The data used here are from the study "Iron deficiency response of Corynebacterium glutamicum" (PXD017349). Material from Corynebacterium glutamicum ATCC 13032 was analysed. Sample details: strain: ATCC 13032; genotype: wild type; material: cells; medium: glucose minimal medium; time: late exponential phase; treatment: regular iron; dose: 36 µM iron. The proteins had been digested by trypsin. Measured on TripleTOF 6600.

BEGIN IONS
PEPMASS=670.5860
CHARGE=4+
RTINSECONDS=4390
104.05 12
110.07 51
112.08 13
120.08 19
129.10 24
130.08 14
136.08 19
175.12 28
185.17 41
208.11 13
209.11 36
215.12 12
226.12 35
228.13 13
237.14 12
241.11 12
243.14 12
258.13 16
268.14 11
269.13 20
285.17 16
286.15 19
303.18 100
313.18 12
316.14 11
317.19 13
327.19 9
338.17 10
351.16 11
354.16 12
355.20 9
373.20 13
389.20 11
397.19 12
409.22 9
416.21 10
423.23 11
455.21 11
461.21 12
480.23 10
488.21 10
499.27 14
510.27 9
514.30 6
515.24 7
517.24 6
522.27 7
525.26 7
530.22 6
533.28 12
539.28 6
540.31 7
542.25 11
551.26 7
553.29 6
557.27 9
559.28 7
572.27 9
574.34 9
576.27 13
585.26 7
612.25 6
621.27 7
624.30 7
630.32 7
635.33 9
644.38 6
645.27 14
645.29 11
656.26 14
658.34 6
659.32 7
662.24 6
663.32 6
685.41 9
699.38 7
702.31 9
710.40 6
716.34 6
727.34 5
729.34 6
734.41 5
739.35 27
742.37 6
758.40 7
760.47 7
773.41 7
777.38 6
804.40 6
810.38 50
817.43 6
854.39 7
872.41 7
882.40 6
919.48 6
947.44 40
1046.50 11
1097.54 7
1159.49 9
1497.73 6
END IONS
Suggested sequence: VLNDKFGIENGLMTTVHAYTGDQR
P(correct): 90%
Chemical formula: C116H183N33O38S; Explained intensity: 37%; Cleavages seen: 8 of 23; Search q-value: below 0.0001; Protein match: Glyceraldehyde-3-phosphate dehydrogenase (gap, Q01651); Location: 164-187; Measured neutral mass: 2678.315 Da; Stretches of unproven order: V1-N10, G11-T15, T20-D22
Assignments:
104.05 imm(M)
110.07 imm(H)
120.08 imm(F)
136.08 imm(Y)
175.12 y1
185.17 a2
285.17 y2-H2O
286.15 y2-NH3
303.18 y2
515.24 y9-NH3++
517.24 y14+++
553.29 b5-NH3
576.27 y5
699.38 b6-H2O
739.35 y6
810.38 y7
817.43 b15++
947.44 y8
1046.50 y9